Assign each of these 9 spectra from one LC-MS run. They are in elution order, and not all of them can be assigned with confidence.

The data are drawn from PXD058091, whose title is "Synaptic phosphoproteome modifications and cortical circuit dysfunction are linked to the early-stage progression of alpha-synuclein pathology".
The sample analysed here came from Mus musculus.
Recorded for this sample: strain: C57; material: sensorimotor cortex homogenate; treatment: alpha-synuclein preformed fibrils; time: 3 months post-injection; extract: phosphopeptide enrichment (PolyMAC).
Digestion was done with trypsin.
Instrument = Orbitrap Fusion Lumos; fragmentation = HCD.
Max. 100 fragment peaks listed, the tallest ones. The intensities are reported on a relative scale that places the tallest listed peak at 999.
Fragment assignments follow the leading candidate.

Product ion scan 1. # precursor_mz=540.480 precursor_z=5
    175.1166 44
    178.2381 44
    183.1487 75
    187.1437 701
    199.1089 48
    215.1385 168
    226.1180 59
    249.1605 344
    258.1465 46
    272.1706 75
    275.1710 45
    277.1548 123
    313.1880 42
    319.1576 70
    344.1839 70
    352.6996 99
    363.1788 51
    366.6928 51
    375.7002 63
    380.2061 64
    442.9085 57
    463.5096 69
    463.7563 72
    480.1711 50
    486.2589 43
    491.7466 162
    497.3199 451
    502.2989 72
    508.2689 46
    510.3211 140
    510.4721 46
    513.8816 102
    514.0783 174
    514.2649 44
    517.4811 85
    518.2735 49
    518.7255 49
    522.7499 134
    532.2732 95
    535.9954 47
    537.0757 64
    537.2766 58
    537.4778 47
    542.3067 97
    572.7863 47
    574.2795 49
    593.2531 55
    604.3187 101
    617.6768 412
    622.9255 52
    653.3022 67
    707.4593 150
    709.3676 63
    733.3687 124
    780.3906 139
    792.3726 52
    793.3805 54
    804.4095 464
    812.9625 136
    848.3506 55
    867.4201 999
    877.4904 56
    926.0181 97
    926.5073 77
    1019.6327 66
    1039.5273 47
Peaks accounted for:
175.12 → y1
226.12 → b3-17
249.16 → y4(2+)
272.17 → y2
313.19 → int. KPS
319.16 → b7-98(2+)
363.18 → b4-17
375.70 → b8-98(2+)
380.21 → b4
497.32 → y4
510.32 → y9(2+)
537.08 → prec-17(5+)
537.28 → prec-17(5+)+i
537.48 → prec-17(5+)+2i
542.31 → y14(3+)
617.68 → y16(3+)
707.46 → y6
812.96 → y14(2+)
848.35 → b8
877.49 → y15(2+)
926.02 → y16(2+)
1019.63 → y9
Call: KGGHS[Phospho]STLPESFENKPSKPIPKPR (possible); KGGHSS[Phospho]TLPESFENKPSKPIPKPR (unlikely); KGGHSST[Phospho]LPESFENKPSKPIPKPR (unlikely)

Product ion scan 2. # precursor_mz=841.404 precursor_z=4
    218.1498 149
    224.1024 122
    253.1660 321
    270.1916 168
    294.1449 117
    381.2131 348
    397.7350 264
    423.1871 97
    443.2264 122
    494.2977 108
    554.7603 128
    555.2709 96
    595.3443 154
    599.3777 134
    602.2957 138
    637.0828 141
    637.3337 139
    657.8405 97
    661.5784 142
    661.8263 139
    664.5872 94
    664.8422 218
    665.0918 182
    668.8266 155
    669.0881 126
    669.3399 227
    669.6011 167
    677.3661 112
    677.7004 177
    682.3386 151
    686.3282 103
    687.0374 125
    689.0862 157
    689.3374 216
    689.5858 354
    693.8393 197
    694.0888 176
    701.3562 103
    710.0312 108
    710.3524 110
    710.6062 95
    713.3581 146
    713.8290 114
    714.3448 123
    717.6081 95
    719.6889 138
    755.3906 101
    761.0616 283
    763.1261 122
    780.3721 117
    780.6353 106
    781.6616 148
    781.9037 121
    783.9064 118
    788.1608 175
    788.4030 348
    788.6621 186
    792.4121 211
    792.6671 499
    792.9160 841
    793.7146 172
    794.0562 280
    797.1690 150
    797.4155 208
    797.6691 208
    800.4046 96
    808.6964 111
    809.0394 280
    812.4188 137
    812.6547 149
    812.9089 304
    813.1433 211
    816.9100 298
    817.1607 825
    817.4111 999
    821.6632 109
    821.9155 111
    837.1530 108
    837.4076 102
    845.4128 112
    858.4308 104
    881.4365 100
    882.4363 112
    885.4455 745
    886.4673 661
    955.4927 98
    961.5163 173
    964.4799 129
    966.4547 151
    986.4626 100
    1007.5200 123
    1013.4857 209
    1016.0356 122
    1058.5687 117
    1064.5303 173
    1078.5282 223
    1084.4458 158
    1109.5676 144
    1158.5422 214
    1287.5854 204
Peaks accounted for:
218.15 → y2
253.17 → b2-17
270.19 → b2
381.21 → y3
397.74 → b7-98(2+)
494.30 → y4
554.76 → b9(2+)
595.34 → y5
602.30 → y17(3+)
816.91 → prec-98(4+)
817.16 → prec-98(4+)+i
817.41 → prec-98(4+)+2i
837.15 → prec-17(4+)
837.41 → prec-17(4+)+i
955.49 → y9-98
1078.53 → b19(2+)
1109.57 → y11-98
1287.59 → b23(2+)
Call: LRPTRTS[Phospho]SESIYSRPGSSIPGS[Phospho]PGHTIYAK (possible); LRPT[Phospho]RTSSESIYSRPGSSIPGS[Phospho]PGHTIYAK (unlikely); LRPTRT[Phospho]SSESIYSRPGSSIPGS[Phospho]PGHTIYAK (unlikely); LRPTRTSS[Phospho]ESIYSRPGSSIPGS[Phospho]PGHTIYAK (unlikely)

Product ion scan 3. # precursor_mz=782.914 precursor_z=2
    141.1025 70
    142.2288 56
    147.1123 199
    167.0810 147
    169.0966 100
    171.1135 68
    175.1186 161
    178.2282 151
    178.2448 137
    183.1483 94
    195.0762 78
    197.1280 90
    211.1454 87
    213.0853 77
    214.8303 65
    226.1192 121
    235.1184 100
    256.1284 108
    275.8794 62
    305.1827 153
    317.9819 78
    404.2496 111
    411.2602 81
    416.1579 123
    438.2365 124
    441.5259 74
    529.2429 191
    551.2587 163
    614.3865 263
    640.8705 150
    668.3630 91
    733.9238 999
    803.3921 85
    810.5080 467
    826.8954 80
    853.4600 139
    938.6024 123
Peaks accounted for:
147.11 → y1
169.10 → b2-18
183.15 → int. PI-28
197.13 → int. PV
211.15 → int. PI
256.13 → b3-98
305.18 → y3
404.25 → y4
416.16 → b4-98
529.24 → b5-98
614.39 → y6
640.87 → y12-98(2+)
733.92 → prec-98(2+)
810.51 → y8
853.46 → b8-98
938.60 → y9
Call: SVS[Phospho]C[Carbamidomethyl]LKPVPIVGTK (probable); S[Phospho]VSC[Carbamidomethyl]LKPVPIVGTK (unlikely)
Modified residues: phosphorylation on S3 and carbamidomethylation on C4; Explained intensity: 62%; Order not shown by the fragments: S1-L5, P7-V8, P9-I10, G12-T13

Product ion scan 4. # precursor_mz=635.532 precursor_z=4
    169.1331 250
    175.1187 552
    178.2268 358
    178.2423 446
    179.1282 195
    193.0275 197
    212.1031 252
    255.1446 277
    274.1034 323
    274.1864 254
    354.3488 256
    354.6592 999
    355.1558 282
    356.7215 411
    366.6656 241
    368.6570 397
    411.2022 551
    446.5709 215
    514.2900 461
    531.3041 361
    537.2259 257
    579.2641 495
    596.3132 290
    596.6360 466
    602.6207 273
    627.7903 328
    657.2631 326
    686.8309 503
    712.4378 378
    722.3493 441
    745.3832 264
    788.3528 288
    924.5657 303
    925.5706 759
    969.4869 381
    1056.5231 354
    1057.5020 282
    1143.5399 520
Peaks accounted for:
175.12 → y1
274.19 → y2
531.30 → y4
627.79 → y11-17(2+)
657.26 → b6-98
686.83 → y12(2+)
722.35 → y13(2+)
969.49 → y8
1056.52 → y9
1143.54 → y10
Call: FHDTSS[Phospho]PLMATQSSAETHWAVR (likely); FHDTS[Phospho]SPLMATQSSAETHWAVR (unlikely); FHDT[Phospho]SSPLMATQSSAETHWAVR (unlikely)

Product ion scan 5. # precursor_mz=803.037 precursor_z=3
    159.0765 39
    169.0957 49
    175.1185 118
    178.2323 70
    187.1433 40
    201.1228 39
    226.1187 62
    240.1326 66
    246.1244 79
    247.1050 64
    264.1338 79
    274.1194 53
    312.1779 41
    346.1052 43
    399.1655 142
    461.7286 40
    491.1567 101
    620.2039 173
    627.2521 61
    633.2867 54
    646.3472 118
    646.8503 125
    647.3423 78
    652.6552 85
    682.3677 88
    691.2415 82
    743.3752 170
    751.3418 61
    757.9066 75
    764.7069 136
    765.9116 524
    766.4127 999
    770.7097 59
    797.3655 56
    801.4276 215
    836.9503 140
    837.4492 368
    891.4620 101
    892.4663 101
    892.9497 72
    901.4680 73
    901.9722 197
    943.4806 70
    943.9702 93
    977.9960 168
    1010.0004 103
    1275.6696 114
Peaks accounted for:
175.12 → y1
240.13 → int. AAP
264.13 → a2
274.12 → b2-18
646.35 → y11(2+)
646.85 → y11(2+)+i
765.91 → y14(2+)
797.37 → prec-17(3+)
801.43 → y15(2+)
836.95 → y16(2+)
891.46 → y8
892.47 → y17-18(2+)
892.95 → y17-17(2+)
901.47 → y17(2+)
Call: QYS[Phospho]M[Oxidation]EAAPAAPFRPSQGFLSR (possible); QY[Phospho]SM[Oxidation]EAAPAAPFRPSQGFLSR (unlikely)

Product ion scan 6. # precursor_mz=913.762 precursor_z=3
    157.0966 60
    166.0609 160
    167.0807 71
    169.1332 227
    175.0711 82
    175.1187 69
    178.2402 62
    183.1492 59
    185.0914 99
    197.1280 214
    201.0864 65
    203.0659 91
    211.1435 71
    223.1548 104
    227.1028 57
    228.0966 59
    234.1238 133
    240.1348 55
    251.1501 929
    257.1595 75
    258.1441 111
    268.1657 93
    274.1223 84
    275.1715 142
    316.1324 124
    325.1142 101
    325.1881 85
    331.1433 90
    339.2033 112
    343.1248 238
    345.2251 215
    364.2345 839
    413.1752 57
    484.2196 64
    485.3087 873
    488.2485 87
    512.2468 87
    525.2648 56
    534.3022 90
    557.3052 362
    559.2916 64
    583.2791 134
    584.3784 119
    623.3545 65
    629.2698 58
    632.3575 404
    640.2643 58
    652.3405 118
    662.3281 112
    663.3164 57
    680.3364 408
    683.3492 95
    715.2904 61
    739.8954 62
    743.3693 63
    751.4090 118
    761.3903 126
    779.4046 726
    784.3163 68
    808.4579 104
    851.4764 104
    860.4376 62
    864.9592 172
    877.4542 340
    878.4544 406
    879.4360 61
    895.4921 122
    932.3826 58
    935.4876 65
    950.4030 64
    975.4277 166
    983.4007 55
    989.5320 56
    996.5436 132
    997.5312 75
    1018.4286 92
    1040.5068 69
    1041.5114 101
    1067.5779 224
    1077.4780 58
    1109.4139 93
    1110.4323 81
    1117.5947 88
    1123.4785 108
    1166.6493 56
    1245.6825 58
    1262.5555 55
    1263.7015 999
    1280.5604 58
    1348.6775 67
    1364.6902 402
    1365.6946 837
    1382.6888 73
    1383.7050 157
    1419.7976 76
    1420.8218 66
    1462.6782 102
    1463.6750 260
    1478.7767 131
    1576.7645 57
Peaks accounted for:
175.07 → a2
203.07 → b2
257.16 → y2-18
258.14 → y2-17
268.17 → int. PVA
275.17 → y2
331.14 → int. C[Carbamidomethyl]LG
339.20 → int. PIQ
343.12 → b4-98
413.18 → int. TSSH
485.31 → y4
534.30 → y10(2+)
584.38 → y5
623.35 → y12-18(2+)
632.36 → y12(2+)
715.29 → b8-98
808.46 → y7
895.49 → y8
996.54 → y9
1067.58 → y10
1109.41 → b11-98
1166.65 → y11
1245.68 → y12-18
1263.70 → y12
1419.80 → y14
Call: DSAS[Phospho]PSTSSFC[Carbamidomethyl]LGVPVATSSHVPIQK (probable)
Modified residues: phosphorylation on S4 and carbamidomethylation on C11; Explained intensity: 29%; Order not shown by the fragments: D1-S2, A3-L12, G13-V14, S20-H21, P23-I24, Q25-K26

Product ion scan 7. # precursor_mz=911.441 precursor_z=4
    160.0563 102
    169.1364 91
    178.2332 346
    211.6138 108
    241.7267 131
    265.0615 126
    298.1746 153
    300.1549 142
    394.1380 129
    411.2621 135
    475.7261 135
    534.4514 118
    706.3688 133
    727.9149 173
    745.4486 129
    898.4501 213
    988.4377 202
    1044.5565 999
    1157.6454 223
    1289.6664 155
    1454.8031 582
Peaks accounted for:
265.06 → b2
298.17 → int. IPS
300.15 → int. LGE
411.26 → int. IPSL
727.91 → y13(2+)
745.45 → y6
988.44 → b10-98
1044.56 → y9
1157.65 → y10
1454.80 → y13
Call: S[Phospho]PQGLSDTGYSSDGISGSLGEIPSLIPSDEKDLLK (unlikely); SPQGLS[Phospho]DTGYSSDGISGSLGEIPSLIPSDEKDLLK (unlikely)

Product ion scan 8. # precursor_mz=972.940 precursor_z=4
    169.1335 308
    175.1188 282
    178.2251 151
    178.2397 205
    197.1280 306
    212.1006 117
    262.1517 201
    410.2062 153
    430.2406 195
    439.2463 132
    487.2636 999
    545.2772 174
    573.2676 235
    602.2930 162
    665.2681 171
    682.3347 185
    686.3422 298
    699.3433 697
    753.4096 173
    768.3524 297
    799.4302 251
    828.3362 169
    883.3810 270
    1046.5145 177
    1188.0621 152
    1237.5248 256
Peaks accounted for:
169.13 → int. PV-28
175.12 → y1
197.13 → int. PV
262.15 → y2
410.21 → int. PPSQ
430.24 → y4
487.26 → y5
573.27 → int. PPSQY
602.29 → y6
665.27 → b6
699.34 → y7
768.35 → y8-98
828.34 → b7
883.38 → y9-98
1237.52 → b11
Call: ESGLDYYPPSQYLLPVLEQDGAENTQDS[Phospho]PDGPASR (probable)
Modified residues: phosphorylation on S28; Explained intensity: 70%; Order not shown by the fragments: E1-Y6, P8-Q11, Y12-S28, P32-A33

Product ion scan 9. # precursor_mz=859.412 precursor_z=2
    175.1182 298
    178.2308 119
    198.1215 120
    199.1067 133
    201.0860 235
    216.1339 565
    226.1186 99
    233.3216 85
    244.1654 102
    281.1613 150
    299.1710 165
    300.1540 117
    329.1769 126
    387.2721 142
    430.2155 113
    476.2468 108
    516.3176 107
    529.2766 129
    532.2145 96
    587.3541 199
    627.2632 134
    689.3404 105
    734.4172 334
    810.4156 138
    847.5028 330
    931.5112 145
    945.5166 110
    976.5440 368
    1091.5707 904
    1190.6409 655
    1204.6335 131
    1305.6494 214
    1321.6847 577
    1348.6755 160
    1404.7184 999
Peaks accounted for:
175.12 → y1
198.12 → b2-18
199.11 → b2-17
201.09 → int. AE
216.13 → b2
299.17 → b3-98
387.27 → y3
430.22 → b4-98
516.32 → y4
529.28 → b5-98
587.35 → y5
627.26 → b5
734.42 → y6
810.42 → prec-98(2+)
847.50 → y7
976.54 → y8
1091.57 → y9
1190.64 → y10
1321.68 → y11
1404.72 → y12-98
Call: SKT[Phospho]MVDELFAEIVR (confident)
Modified residues: phosphorylation on T3; Explained intensity: 78%; Order not shown by the fragments: S1-K2, I12-V13